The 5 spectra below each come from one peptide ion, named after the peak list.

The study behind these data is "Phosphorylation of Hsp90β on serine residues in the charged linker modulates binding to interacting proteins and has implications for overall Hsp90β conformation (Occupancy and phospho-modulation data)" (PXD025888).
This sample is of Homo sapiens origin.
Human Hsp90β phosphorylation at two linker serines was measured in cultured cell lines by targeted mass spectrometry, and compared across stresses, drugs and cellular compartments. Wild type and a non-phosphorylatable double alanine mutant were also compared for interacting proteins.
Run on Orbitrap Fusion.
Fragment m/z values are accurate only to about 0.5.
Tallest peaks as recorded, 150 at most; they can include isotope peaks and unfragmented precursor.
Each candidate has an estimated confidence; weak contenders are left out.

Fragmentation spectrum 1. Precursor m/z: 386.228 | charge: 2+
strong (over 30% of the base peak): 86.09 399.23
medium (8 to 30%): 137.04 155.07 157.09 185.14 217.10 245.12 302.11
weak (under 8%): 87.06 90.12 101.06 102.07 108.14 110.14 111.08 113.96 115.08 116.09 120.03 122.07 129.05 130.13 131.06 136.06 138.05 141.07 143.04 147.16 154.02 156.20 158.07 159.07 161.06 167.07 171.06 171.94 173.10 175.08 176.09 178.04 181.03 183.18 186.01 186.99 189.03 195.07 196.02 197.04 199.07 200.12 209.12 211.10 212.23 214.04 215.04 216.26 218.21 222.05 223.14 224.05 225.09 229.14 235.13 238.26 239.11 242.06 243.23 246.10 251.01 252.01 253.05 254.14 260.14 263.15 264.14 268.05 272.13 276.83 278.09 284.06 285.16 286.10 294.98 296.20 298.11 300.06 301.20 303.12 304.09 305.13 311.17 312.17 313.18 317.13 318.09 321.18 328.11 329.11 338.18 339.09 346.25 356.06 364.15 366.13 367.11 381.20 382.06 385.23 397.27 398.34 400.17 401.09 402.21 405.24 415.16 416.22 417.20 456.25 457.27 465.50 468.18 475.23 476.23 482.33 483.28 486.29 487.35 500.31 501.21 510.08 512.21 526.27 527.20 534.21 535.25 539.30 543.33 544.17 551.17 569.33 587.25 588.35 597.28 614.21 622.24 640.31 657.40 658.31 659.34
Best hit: LASTPFK(+8.01) [high, 99%]
Matched intensity: 36%; Organism: Homo sapiens; Precursor neutral mass: 770.441 Da
Interpreted peaks: 120.03 (imm F), 137.04 (y1-H2O), 155.07 (y1), 157.09 (a2), 185.14 (b2), 284.06 (y2-H2O), 302.11 (y2), 381.20 (y3-H2O), 382.06 (y3-H2O 13C), 399.23 (y3), 400.17 (y3 13C), 482.33 (y4-H2O), 483.28 (y4-H2O 13C), 500.31 (y4), 501.21 (y4 13C), 587.25 (y5), 588.35 (y5 13C), 640.31 (y6-H2O), 658.31 (y6), 659.34 (y6 13C)

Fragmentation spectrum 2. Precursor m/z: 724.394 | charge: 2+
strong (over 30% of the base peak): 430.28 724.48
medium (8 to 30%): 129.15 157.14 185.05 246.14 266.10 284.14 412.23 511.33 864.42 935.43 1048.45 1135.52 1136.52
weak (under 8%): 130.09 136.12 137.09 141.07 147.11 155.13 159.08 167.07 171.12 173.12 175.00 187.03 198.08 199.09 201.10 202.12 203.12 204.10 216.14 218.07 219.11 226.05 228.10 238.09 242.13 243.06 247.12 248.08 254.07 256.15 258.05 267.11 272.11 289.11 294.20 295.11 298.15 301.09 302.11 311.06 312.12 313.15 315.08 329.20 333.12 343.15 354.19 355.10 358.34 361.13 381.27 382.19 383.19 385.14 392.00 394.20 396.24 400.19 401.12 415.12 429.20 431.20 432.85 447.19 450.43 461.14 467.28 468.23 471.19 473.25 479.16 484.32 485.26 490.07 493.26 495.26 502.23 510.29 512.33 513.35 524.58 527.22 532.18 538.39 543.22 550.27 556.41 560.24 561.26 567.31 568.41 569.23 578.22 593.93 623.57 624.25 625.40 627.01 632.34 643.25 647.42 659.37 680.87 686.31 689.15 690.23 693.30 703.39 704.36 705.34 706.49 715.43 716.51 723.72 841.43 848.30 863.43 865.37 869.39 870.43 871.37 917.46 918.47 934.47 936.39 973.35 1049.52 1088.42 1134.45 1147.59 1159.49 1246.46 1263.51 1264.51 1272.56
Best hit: ALQSLAC(+57.02)GK(+8.01)PTQR(+10.01) [high, 99%]
Matched intensity: 21%; Organism: Homo sapiens; Precursor neutral mass: 1446.773 Da
Interpreted peaks: 157.14 (a2), 185.05 (y1 or b2), 382.19 (b4-H2O), 400.19 (b4), 485.26 (a5), 493.26 (y4-H2O), 495.26 (b5-H2O), 511.33 (y4), 512.33 (y4 13C), 647.42 (y5), 704.36 (y6), 705.34 (y6 13C), 864.42 (y7), 865.37 (y7 13C), 935.43 (y8), 936.39 (y8 13C), 1048.45 (y9), 1049.52 (y9 13C), 1135.52 (y10 or b11)

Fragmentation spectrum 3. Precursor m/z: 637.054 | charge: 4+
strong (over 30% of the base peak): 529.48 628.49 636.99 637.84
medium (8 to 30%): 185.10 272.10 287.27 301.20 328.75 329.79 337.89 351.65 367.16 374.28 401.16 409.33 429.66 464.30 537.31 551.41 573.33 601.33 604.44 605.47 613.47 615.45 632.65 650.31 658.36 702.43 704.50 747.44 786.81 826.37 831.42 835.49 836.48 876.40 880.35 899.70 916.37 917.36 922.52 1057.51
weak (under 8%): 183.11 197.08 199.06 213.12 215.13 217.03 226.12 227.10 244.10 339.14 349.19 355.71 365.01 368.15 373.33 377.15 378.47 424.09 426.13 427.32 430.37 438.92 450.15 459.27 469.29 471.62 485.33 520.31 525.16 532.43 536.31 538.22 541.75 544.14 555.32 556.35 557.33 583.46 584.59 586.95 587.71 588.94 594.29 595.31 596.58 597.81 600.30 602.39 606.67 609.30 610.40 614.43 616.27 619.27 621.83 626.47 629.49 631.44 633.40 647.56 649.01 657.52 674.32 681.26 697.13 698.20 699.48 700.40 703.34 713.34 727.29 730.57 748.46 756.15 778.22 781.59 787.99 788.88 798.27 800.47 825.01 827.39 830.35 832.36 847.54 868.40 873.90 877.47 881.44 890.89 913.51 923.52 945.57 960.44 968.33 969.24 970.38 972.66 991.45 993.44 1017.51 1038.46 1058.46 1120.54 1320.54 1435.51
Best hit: R(+10.01)AEPHTPSSHDAEEDEPLK(+8.01)ESR(+10.01) [high, 99%]
Matched intensity: 29%; Organism: Homo sapiens; Precursor neutral mass: 2544.187 Da
Interpreted peaks: 185.10 (y1), 272.10 (y2), 301.20 (b5 2+), 339.14 (a3), 349.19 (b3-H2O), 351.65 (b6 2+), 367.16 (b3), 368.15 (b3 13C), 374.28 (y6 2+), 401.16 (y3), 438.92 (y7 2+), 464.30 (b4), 520.31 (y4-NH3), 537.31 (y4), 538.22 (y4 13C), 573.33 (a5), 601.33 (b5), 602.39 (b5 13C), 613.47 (b11 2+), 633.40 (y5-NH3), 650.31 (y5), 674.32 (a6), 702.43 (b6), 703.34 (b6 13C), 713.34 (b13 2+), 747.44 (y6), 748.46 (y6 13C), 786.81 (y13 2+), 830.35 (y14 2+), 835.49 (b15 2+), 868.40 (b8-H2O), 873.90 (y15 2+), 876.40 (y7), 877.47 (y7 13C), 922.52 (y16 2+), 991.45 (y8), 1120.54 (y9), 1320.54 (y11), 1435.51 (y12)

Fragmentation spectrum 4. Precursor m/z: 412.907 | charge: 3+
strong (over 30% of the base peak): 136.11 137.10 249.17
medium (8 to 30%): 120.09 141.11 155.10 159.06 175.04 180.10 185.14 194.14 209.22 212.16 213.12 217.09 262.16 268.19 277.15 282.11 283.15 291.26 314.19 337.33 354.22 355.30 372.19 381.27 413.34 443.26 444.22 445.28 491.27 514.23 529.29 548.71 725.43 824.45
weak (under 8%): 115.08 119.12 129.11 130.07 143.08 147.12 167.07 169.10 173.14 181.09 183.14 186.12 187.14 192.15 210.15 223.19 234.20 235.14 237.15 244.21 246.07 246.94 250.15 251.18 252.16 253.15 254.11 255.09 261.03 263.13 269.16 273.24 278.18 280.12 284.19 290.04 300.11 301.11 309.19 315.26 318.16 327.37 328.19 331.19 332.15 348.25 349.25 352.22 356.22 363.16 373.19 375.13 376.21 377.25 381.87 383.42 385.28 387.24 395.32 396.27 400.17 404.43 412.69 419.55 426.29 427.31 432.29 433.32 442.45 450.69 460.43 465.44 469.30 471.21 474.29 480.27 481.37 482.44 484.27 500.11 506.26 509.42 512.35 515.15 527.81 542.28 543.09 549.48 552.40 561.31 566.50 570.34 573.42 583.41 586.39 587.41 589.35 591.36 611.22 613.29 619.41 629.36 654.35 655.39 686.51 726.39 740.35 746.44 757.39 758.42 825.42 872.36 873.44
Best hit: K(+8.01)YIVAYHAAGK(+8.01) [high, 99%]
Matched intensity: 27%; Organism: Homo sapiens; Precursor neutral mass: 1235.699 Da
Interpreted peaks: 136.11 (imm Y), 137.10 (y1-H2O), 155.10 (y1), 194.14 (y2-H2O), 212.16 (y2), 282.11 (b2-H2O), 354.22 (y4), 491.27 (y5), 512.35 (b4), 583.41 (b5), 654.35 (y6), 725.43 (y7), 726.39 (y7 13C), 746.44 (b6), 824.45 (y8), 825.42 (y8 13C)

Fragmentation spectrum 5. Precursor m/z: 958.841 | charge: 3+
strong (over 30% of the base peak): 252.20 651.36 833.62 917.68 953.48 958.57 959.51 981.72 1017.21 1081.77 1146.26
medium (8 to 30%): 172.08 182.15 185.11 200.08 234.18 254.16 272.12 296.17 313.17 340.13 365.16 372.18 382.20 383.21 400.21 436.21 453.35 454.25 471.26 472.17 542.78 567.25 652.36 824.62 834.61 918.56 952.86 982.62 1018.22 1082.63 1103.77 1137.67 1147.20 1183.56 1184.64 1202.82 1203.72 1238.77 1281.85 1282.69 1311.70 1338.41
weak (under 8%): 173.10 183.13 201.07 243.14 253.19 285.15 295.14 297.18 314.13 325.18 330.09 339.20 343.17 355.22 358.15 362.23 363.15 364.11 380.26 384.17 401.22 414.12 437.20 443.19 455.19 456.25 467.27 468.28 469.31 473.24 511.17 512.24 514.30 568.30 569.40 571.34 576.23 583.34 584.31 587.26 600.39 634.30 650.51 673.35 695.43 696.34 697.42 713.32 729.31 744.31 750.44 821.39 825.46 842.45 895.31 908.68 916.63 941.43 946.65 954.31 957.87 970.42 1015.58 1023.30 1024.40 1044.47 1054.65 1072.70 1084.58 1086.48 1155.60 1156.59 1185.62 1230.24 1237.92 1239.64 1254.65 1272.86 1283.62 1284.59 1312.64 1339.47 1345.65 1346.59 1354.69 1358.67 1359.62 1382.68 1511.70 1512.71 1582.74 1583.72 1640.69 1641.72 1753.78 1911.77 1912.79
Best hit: QALSALEEAGAPAPGR(+10.01)PSPATAAVPSSQPK(+8.01) [high, 99%]
Matched intensity: 46%; Organism: Homo sapiens; Precursor neutral mass: 2873.501 Da
Interpreted peaks: 172.08 (a2), 182.15 (b2-H2O), 200.08 (b2), 234.18 (y2-H2O or y4 2+), 252.20 (y2), 285.15 (a3), 295.14 (b3-H2O), 296.17 (b3-NH3), 313.17 (b3), 362.23 (y3-H2O), 372.18 (a4), 380.26 (y3), 382.20 (b4-H2O), 400.21 (b4), 401.22 (b4 13C), 454.25 (b5-NH3), 455.19 (b5-NH3 13C), 467.27 (y4), 471.26 (b5), 567.25 (b6-NH3), 584.31 (b6), 634.30 (y6-NH3), 651.36 (y6), 652.36 (y6 13C), 695.43 (b7-H2O), 696.34 (b7-NH3), 713.32 (b7), 750.44 (y7), 821.39 (y8), 824.62 (y17-H2O 2+), 833.62 (y17 2+), 842.45 (b8), 917.68 (y19 2+), 941.43 (b20 2+), 970.42 (b10), 981.72 (y21 2+), 1017.21 (y22 2+), 1081.77 (y23 2+), 1103.77 (b24-H2O 2+), 1146.26 (y24 2+), 1202.82 (y25 2+), 1281.85 (y27 2+), 1338.41 (y28 2+)